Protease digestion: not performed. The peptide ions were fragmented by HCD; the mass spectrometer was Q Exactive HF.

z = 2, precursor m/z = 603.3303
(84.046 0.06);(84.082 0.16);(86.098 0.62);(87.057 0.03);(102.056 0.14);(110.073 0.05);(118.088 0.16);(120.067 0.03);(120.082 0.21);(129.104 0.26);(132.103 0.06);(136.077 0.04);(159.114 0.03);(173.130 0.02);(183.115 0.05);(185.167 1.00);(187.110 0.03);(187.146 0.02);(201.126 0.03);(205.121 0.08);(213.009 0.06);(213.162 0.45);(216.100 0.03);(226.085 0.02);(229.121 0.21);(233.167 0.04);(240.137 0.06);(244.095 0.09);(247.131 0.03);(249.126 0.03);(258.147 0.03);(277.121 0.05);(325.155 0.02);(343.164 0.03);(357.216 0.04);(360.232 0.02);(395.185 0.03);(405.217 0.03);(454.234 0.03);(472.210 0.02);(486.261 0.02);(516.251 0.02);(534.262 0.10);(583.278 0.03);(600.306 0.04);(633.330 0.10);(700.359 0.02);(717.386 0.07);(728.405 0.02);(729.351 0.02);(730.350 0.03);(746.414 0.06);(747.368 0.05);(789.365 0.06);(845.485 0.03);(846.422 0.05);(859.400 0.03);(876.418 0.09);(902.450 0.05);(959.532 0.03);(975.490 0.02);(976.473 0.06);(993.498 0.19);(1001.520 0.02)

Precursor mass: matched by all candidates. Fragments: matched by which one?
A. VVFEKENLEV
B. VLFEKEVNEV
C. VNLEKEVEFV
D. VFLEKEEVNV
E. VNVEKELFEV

(B)
How many b and y ions does each candidate match? 4 for A, 10 for B, 1 for C, 6 for D and 3 for E.

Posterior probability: 0.99
Ions assigned: 118.088 y1; 247.131 y2; 717.386 y6; 846.422 y7; 993.498 y8; 213.162 b2; 360.232 b3; 746.414 b6; 845.485 b7; 959.532 b8; 229.121 y2-H2O; 343.164 y3-H2O; 700.359 y6-NH3; 975.490 y8-H2O; 976.473 y8-NH3; 728.405 b6-H2O; 185.167 a2; 216.100 NE-CO internal; 226.085 NE-H2O internal; 240.137 EK-H2O internal; 244.095 NE internal; 249.126 FE-CO internal; 258.147 EK internal; 277.121 FE internal; 357.216 KEV internal; 405.217 FEK internal; 472.210 EVNE internal; 486.261 EKEV internal; 534.262 FEKE internal; 84.046 Imm-E-H2O; 84.082 Imm-K-NH3; 86.098 Imm-L/I; 87.057 Imm-N; 102.056 Imm-E; 120.082 Imm-F